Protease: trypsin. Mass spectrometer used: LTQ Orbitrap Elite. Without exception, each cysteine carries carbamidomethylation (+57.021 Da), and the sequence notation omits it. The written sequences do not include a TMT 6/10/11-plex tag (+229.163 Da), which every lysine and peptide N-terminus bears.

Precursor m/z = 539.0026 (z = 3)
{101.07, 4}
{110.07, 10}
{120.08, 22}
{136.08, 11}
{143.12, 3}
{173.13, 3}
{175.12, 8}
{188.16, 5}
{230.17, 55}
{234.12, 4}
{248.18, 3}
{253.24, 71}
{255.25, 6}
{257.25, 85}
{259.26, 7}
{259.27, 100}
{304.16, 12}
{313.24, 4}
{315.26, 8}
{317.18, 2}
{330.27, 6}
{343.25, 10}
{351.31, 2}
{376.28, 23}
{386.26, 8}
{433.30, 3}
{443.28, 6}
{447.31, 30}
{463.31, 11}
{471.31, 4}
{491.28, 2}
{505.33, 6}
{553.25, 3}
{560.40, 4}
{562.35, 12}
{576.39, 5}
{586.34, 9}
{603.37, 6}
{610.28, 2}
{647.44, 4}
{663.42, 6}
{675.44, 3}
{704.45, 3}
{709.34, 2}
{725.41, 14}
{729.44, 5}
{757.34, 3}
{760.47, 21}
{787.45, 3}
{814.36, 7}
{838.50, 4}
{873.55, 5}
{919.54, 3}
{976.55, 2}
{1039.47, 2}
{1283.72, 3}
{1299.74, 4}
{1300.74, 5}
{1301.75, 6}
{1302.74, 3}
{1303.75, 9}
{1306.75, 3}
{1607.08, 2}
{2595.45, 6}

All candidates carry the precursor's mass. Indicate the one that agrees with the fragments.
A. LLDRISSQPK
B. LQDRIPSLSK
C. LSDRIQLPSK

B. The b and y ions that match come to 2 for A, 9 for B and 3 for C.

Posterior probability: 99%
Fragment annotation: 101.07 = immonium Q, 230.17 = tag ion, 315.26 = a1, 343.25 = b1, 376.28 = y1, 463.31 = y2, 471.31 = b2, 576.39 = y3, 586.34 = b3, 663.42 = y4, 725.41 = b4-NH3, 760.47 = y5, 838.50 = b5-NH3, 873.55 = y6